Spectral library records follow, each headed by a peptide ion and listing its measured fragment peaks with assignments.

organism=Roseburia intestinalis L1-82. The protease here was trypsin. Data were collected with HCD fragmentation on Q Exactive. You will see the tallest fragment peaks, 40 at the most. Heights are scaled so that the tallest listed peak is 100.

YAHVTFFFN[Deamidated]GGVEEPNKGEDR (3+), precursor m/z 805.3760
<peaks>
175.119 <28> <y(1)>;
209.104 <10> <int. AH>;
209.140 <26> <int. HV-CO>;
221.128 <16> <int. TF-CO>;
237.134 <24> <int. HV>;
249.123 <18> <int. TF>;
267.149 <13> <int. FF-CO>;
290.146 <17> <y(2)>;
295.144 <7> <int. FF>;
330.181 <6>;
354.156 <12> <b(3)-H2O>;
372.166 <100> <b(3)>;
396.191 <10> <int. TFF>;
408.204 <16> <y(7)²⁺>;
443.240 <10> <a(4)>;
463.720 <11> <y(8)-H2O²⁺>;
471.235 <22> <b(4)>;
476.210 <28> <y(4)>;
554.273 <7> <b(5)-H2O>;
572.282 <9> <b(5)>;
604.305 <10> <y(5)>;
643.802 <22> <y(12)²⁺>;
701.314 <19> <y(13)²⁺>;
719.351 <10> <b(6)>;
774.849 <10> <y(14)²⁺>;
775.349 <12> <y(14)²⁺ iso1>;
798.373 <7> <y(7)-NH3>;
815.400 <68> <y(7)>;
848.385 <14> <y(15)²⁺>;
866.418 <13> <b(7)>;
922.422 <7>;
944.443 <19> <y(8)>;
972.442 <14> <y(17)²⁺>;
1013.484 <8> <b(8)>;
1073.485 <26> <y(9)>;
1229.578 <9> <y(11)>;
1242.561 <7> <b(11)>;
1286.597 <14> <y(12)>;
1401.624 <26> <y(13)>;
1548.692 <10> <y(14)>
</peaks>
Assignment confidence: 99%

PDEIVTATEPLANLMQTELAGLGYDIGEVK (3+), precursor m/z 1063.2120
<peaks>
229.118 <10> <int. DI>;
231.097 <13> <int. TE>;
243.133 <10> <int. EI>;
246.181 <30> <y(2)>;
260.106 <10> <int. MQ>;
282.180 <9> <int. PLA>;
286.140 <12> <int. DIG>;
300.155 <11> <int. IGE>;
341.145 <10>;
342.129 <89> <b(3)>;
357.212 <13> <y(3)-H2O>;
396.223 <22> <int. PLAN>;
427.218 <25> <a(4)>;
432.245 <53> <y(4)>;
455.213 <83> <b(4)>;
509.308 <15> <int. PLANL>;
526.287 <18> <a(5)>;
545.329 <44> <y(5)>;
554.282 <51> <b(5)>;
637.319 <12> <b(6)-H2O>;
655.329 <22> <b(6)>;
660.355 <22> <y(6)>;
708.356 <16> <b(7)-H2O>;
726.365 <20> <b(7)>;
768.406 <10>;
809.403 <15> <b(8)-H2O>;
823.418 <22> <y(7)>;
827.412 <12> <b(8)>;
880.440 <88> <y(8)>;
920.434 <10>;
938.444 <25> <b(9)-H2O>;
956.455 <28> <b(9)>;
993.527 <24> <y(9)>;
998.490 <10>;
1050.546 <100> <y(10)>;
1121.583 <47> <y(11)>;
1234.668 <23> <y(12)>;
1363.714 <13> <y(13)>;
1464.761 <27> <b(14)>;
1723.854 <12> <b(16)>
</peaks>
Assignment confidence: 99%

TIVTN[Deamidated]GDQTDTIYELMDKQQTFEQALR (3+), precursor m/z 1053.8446
<peaks>
241.081 <31>;
288.083 <36> <int. N[Deamidated]GD>;
314.207 <81> <b(3)>;
330.129 <25>;
351.203 <29>;
359.239 <26> <y(3)>;
371.119 <28>;
389.130 <33> <int. TN[Deamidated]GD>;
415.255 <43> <b(4)>;
487.299 <47> <y(4)>;
488.217 <27>;
616.339 <33> <y(5)>;
733.262 <32>;
763.409 <45> <y(6)>;
864.454 <58> <y(7)>;
950.462 <31> <y(15)²⁺>;
950.970 <40> <y(15)²⁺ iso1>;
992.516 <64> <y(8)>;
1057.525 <40> <y(17)²⁺>;
1115.047 <43> <y(18)²⁺>;
1120.573 <84> <y(9)>;
1166.070 <47>;
1199.695 <28>;
1229.600 <31> <y(20)²⁺>;
1248.673 <83> <y(10)>;
1287.614 <43>;
1315.626 <62> <y(22)²⁺>;
1344.699 <37>;
1363.699 <74> <y(11)>;
1364.683 <29>;
1365.126 <28>;
1373.134 <64> <y(23)²⁺>;
1415.152 <29> <y(24)-NH3²⁺>;
1423.664 <100> <b(13)>;
1464.691 <28> <y(25)-NH3²⁺>;
1473.195 <29> <y(25)²⁺>;
1494.737 <62> <y(12)>;
1607.811 <57> <y(13)>;
1736.864 <44> <y(14)>;
1899.932 <90> <y(15)>
</peaks>
Assignment confidence: 98%

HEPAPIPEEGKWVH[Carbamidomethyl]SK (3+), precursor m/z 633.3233
<peaks>
141.102 <10> <int. PA-CO>;
167.092 <9>;
169.097 <24> <int. PA>;
176.082 <7>;
183.149 <38> <int. PI-CO>;
194.092 <12>;
199.108 <13> <int. EP-CO>;
211.144 <11> <int. PI>;
221.103 <18>;
227.102 <16> <int. EP>;
234.145 <7> <y(2)>;
239.114 <59> <a(2)>;
244.092 <8>;
249.098 <40> <b(2)-H2O>;
266.149 <24> <int. PAP>;
266.629 <8> <b(5)²⁺>;
267.108 <100> <b(2)>;
351.238 <14>;
356.144 <11> <int. PEE>;
379.234 <19> <int. PAPI>;
428.225 <17> <y(3)>;
435.198 <52> <b(4)>;
468.209 <6>;
527.292 <8> <y(4)>;
541.260 <7> <int. PEEGK>;
617.340 <6> <a(6)>;
618.311 <7> <y(10)-H2O²⁺>;
618.816 <7> <y(10)-H2O²⁺ iso1>;
627.317 <53> <y(10)²⁺>;
645.335 <22> <b(6)>;
713.371 <11> <y(5)>;
732.386 <9> <y(12)²⁺>;
732.885 <11> <y(12)²⁺ iso1>;
816.430 <12> <y(14)²⁺>;
898.489 <11> <y(7)>;
935.409 <11>;
1020.488 <6>;
1027.531 <9> <y(8)>;
1236.613 <6>;
1253.626 <54> <y(10)>
</peaks>
Assignment confidence: 90%